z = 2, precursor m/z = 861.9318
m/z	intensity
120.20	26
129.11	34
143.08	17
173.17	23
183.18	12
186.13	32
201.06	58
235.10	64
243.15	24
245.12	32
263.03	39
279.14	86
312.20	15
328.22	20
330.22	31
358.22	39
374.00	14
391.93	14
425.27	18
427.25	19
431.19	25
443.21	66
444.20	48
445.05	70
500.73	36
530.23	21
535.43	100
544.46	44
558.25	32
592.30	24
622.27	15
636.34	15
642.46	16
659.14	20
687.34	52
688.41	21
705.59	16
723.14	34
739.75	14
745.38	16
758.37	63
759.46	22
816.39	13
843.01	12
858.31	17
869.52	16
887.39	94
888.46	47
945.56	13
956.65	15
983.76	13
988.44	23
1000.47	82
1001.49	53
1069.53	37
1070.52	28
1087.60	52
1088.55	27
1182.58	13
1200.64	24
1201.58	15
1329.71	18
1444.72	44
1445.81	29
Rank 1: AAGKDPFAELSLEDFL, probability 99%
Elemental formula: C79H119N17O26; Precursor mass error: -1.3 ppm; Bonds covered: 11 of 15; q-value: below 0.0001; Organism: Mus musculus; Order not shown by the fragments: G3-K4, P6-F7, F15-L16
Assigned peaks:
| m/z | ion |
|---|---|
| 120.20 | imm(F) |
| 143.08 | b2 |
| 279.14 | y2 |
| 328.22 | b4 |
| 425.27 | b5-18 |
| 443.21 | b5 |
| 500.73 | b10^2+ |
| 544.46 | b11^2+ |
| 636.34 | y5 |
| 687.34 | b7 |
| 688.41 | b7 isotope |
| 758.37 | b8 |
| 759.46 | b8 isotope |
| 887.39 | b9 |
| 888.46 | b9 isotope |
| 1000.47 | b10 |
| 1001.49 | b10 isotope |
| 1069.53 | b11-18 |
| 1087.60 | b11 |
| 1088.55 | b11 isotope |
| 1182.58 | b12-18 |
| 1200.64 | b12 |
| 1201.58 | b12 isotope |
| 1329.71 | b13 |
| 1444.72 | b14 |
| 1445.81 | b14 isotope |

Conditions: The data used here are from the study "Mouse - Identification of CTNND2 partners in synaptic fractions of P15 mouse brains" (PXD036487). Source species: Mus musculus. Sample details: strain: Swiss; material: brain synaptic membrane fraction; time: postnatal day 15. The proteins underwent trypsin digestion. Fragment spectra were generated by HCD and measured on Orbitrap Fusion. Expect fragment mass errors of up to 0.5 m/z.